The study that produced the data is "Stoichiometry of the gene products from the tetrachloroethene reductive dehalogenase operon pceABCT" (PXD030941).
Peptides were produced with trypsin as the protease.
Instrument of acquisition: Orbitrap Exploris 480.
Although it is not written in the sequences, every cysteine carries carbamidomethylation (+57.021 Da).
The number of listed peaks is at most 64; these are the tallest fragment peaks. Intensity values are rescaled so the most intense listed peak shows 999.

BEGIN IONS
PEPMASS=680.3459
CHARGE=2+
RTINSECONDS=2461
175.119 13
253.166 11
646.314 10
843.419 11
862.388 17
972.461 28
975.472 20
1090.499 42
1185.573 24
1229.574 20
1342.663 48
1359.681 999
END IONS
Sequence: IRDLSEEEVNR - very strong, 99%
PTMs: none | Molecular formula: C55H94N18O22 | Error: -1.3 ppm | Bond coverage: 7 of 10 | Precursor neutral mass: 1358.677 Da | Order not fixed by the main ion series: I1-R2, S5-E6, V9-N10
Annotation: y1 175.119; b2-NH3 253.166; y5 646.314; b7 843.419; y7 862.388; b8 972.461; y8 975.472; y9 1090.499; b10 1185.573; y10-NH3 1229.574; parent 1359.681